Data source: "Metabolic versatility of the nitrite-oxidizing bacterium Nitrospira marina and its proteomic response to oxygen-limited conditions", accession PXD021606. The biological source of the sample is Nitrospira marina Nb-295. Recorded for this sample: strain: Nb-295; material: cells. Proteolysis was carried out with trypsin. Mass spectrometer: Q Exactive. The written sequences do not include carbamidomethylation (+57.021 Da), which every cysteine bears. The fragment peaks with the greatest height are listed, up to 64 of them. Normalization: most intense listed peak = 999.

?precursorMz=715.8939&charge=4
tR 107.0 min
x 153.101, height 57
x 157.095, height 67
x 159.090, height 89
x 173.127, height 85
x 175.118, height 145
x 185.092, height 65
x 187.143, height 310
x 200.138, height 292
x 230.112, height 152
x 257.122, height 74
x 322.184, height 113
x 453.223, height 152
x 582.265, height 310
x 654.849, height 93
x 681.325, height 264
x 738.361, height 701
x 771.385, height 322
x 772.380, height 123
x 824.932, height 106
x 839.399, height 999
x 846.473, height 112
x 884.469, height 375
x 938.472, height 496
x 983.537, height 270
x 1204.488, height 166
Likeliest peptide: KVGDEIEIVGLRPTQSTVVTGVEMFR
Reliability: highly likely
Modifications: none | Chemical formula: C125H210N34O40S | Calculated monoisotopic mass: 2859.5164 Da | Error: +10.5 ppm | Bonds covered: 11 of 25 | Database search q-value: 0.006 | From protein: Elongation factor Tu (tufB, A0A0K2G9S8) | Protein positions: 245-270 | Termini: one end was not made by the enzyme | Order taken from the database: K1-E7, G10-V18
Fragment ions:
x 153.101, height 57, ann ?
x 157.095, height 67, ann VG internal
x 159.090, height 89, ann ?
x 173.127, height 85, ann ?
x 175.118, height 145, ann y1
x 185.092, height 65, ann ?
x 187.143, height 310, ann ?
x 200.138, height 292, ann ?
x 230.112, height 152, ann TQ internal
x 257.122, height 74, ann ?
x 322.184, height 113, ann y2
x 453.223, height 152, ann y3
x 582.265, height 310, ann y4
x 654.849, height 93, ann ?
x 681.325, height 264, ann y5
x 738.361, height 701, ann y6
x 771.385, height 322, ann b7
x 772.380, height 123, ann ?
x 824.932, height 106, ann ?
x 839.399, height 999, ann y7
x 846.473, height 112, ann ?
x 884.469, height 375, ann b8
x 938.472, height 496, ann y8
x 983.537, height 270, ann b9
x 1204.488, height 166, ann ?